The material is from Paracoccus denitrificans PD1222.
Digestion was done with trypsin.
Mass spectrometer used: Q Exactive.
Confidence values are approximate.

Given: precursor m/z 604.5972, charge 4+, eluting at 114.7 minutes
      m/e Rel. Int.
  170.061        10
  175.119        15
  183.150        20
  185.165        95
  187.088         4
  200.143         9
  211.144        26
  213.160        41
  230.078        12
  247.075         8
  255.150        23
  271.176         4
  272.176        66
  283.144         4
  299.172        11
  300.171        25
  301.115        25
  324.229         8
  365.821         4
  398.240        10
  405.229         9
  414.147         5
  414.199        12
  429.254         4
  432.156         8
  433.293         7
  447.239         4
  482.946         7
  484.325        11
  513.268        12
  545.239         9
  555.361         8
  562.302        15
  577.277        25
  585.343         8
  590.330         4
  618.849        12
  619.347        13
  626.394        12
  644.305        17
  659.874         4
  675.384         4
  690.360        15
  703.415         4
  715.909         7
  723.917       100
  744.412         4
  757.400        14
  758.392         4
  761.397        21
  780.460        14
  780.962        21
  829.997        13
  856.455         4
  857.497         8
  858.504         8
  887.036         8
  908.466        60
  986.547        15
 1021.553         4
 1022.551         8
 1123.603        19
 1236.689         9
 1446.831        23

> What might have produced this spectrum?
1) VIMDGGAIVIPLLHEIRPVNMK (confidence 99%)

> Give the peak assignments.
{"internal IP-CO": 183.150, "a2": 185.165, "internal IP": 211.144, "b2": 213.160, "internal DGG": 230.078, "internal MD": 247.075, "internal GGAI": 299.172, "internal DGGA": 301.115, "internal IPL": 324.229, "y7²⁺": 429.254, "y12³⁺": 482.946, "y9²⁺": 562.302, "internal PLLHE": 590.330, "y10²⁺": 618.849, "y10²⁺ isotope": 619.347, "b7": 644.305, "y11²⁺": 675.384, "internal PLLHEI": 703.415, "y12²⁺": 723.917, "y6": 744.412, "b8": 757.400, "y13²⁺": 780.460, "y13²⁺ isotope": 780.962, "y14²⁺": 829.997, "b9": 856.455, "y7": 857.497, "y7 isotope": 858.504, "y8": 986.547, "y9": 1123.603, "y10": 1236.689, "y12": 1446.831}

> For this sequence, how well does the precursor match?
Theory gives m/z 604.5958; the error is then +2.3 ppm.

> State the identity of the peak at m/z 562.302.
The peak at m/z 562.302 is assigned to y9²⁺, which represents the last 9 residues (HEIRPVNMK), charge 2+.

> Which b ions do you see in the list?
b2, b7, b8 and b9.